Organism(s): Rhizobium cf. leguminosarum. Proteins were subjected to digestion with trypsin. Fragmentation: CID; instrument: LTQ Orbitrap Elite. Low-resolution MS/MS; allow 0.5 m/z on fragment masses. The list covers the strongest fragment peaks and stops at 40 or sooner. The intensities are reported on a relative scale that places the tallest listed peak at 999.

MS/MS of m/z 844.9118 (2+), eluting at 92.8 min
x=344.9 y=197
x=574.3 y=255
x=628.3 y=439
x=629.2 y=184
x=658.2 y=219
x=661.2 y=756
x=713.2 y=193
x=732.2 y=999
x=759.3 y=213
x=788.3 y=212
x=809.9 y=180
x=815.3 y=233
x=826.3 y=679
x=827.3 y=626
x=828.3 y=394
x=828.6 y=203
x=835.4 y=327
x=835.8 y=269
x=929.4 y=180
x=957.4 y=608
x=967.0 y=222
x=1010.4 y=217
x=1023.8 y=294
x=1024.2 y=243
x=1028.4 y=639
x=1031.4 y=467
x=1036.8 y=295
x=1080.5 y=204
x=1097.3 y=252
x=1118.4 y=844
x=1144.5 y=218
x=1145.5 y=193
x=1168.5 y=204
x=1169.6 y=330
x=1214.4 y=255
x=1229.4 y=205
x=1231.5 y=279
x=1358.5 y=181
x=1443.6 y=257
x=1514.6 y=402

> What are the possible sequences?
DAEAALSWIASNDVAR
Estimated confidence: 99%
Runners-up: -

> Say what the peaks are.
{"y5": 574.3, "y6": 661.2, "y7": 732.2, "y9": 1031.4, "y10": 1118.4, "y11": 1231.5, "b7": 658.2, "b9": 957.4, "b10": 1028.4, "b12": 1229.4, "b14": 1443.6, "b15": 1514.6, "y11-NH3": 1214.4, "b8-H2O": 826.3, "b10-H2O": 1010.4, "a9": 929.4, "prec-H2O++": 835.4}

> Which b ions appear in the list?
b7, b9, b10, b12, b14 and b15.

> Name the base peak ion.
The signal at m/z 732.2 is annotated y7: the last 7 residues (ASNDVAR), charge 1+.

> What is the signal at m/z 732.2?
Ion y7 is the peak at m/z 732.2: the last 7 residues (ASNDVAR), charge 1+.

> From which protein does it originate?
FAD-dependent oxidoreductase (A4U53_31770, A0A179BEZ6, Rhizobium leguminosarum), residues 500 to 515 (not unique: other genes encoding it, 9).